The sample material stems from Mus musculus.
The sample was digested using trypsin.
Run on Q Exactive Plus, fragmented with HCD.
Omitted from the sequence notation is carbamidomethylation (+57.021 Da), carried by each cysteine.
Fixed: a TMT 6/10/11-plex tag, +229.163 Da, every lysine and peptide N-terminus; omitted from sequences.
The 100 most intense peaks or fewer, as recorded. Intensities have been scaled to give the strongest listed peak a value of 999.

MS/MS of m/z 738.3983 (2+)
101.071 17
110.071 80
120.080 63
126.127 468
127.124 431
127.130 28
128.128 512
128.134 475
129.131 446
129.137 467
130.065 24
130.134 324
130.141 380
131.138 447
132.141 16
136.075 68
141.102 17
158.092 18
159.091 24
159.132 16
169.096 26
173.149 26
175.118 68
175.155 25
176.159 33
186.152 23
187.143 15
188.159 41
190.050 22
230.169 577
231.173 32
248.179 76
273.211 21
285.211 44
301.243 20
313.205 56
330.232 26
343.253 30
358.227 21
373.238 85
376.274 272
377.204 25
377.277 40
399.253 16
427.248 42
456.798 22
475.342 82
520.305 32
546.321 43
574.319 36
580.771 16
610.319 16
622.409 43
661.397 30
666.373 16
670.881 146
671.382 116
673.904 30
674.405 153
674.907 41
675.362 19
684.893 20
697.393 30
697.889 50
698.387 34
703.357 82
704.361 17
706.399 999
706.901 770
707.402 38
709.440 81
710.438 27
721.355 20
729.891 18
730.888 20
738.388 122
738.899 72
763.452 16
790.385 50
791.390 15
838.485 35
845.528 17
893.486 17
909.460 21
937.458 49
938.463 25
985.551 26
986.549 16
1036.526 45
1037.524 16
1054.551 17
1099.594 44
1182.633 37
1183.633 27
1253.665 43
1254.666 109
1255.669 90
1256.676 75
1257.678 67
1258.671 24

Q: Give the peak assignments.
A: 376.274 [y_1 +K]; 475.342 [y_2 +V]; 622.409 [y_3 +F]; 709.440 [y_4 +S]; 838.485 [y_5 +E]; 985.551 [y_6 +F]; 1099.594 [y_7 +N]; 377.204 [b_1 +M(+15.99)]; 427.248 [b_2-CH4SO]; 574.319 [b_3-CH4SO]; 703.357 [b_4-CH4SO]; 790.385 [b_5-CH4SO]; 937.458 [b_6-CH4SO]; 1036.526 [b_7-CH4SO]; 610.319 [a_3]; 706.399 [precursor-CH4SO^2+]; 729.891 [precursor-NH3^2+]; 120.080 [Imm-F]; 230.169 [intact tag]; 126.127 [reporter]; 127.124 [reporter]; 127.130 [reporter]; 128.128 [reporter]; 128.134 [reporter]; 129.131 [reporter]; 129.137 [reporter]; 130.134 [reporter]; 130.141 [reporter]; 131.138 [reporter]; 132.141 [reporter M+1]; 231.173 [intact tag M+1]; 377.277 [y_1 M+1]; 704.361 [b_4-CH4SO M+1]; 706.901 [precursor-CH4SO^2+ M+1]; 707.402 [precursor-CH4SO^2+ M+2]; 710.438 [y_4 M+1]; 791.390 [b_5-CH4SO M+1]; 938.463 [b_6-CH4SO M+1]; 986.549 [y_6 M+1]; 1037.524 [b_7-CH4SO M+1]

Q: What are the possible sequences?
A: M(+15.99)NFESFVK
Estimated probability: 0.99

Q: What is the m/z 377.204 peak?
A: The peak at m/z 377.204 is b_1: the first residue (M), charge 1+.

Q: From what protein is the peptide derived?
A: DNA mismatch repair protein Msh2 (Msh2, P43247), residues 83 to 90.

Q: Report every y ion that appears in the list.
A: y1, y2, y3, y4, y5, y6 and y7.

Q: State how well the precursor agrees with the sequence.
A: From the calculated m/z, 738.4021, an error of -5.1 ppm follows.